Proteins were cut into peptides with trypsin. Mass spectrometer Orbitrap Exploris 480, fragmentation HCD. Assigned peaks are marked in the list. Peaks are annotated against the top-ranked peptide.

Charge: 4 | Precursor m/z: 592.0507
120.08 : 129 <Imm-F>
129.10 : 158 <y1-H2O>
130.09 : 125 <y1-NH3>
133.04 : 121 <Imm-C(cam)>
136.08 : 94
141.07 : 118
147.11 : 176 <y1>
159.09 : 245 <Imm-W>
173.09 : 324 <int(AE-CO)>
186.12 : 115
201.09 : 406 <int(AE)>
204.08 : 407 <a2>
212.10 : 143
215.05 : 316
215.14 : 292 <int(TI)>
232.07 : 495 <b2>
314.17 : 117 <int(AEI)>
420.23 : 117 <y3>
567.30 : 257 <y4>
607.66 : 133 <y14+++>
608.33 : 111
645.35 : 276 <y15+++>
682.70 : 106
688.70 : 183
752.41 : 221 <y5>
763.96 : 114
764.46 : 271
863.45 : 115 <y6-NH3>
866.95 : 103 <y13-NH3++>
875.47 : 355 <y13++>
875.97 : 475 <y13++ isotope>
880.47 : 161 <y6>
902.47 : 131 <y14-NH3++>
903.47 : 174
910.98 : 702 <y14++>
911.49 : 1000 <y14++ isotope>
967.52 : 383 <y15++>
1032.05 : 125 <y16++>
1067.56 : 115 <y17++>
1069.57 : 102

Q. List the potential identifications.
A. AC(+57.02)AEIAAQRTINWQK(+57.02)FC(+57.02)IK
Assignment confidence: high, 90%

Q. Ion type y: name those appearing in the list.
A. y1, y3, y4, y5, y6, y13, y14, y15, y16 and y17.

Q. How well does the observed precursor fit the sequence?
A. The theoretical value, m/z 592.0530, yields a relative error of -4.0 ppm.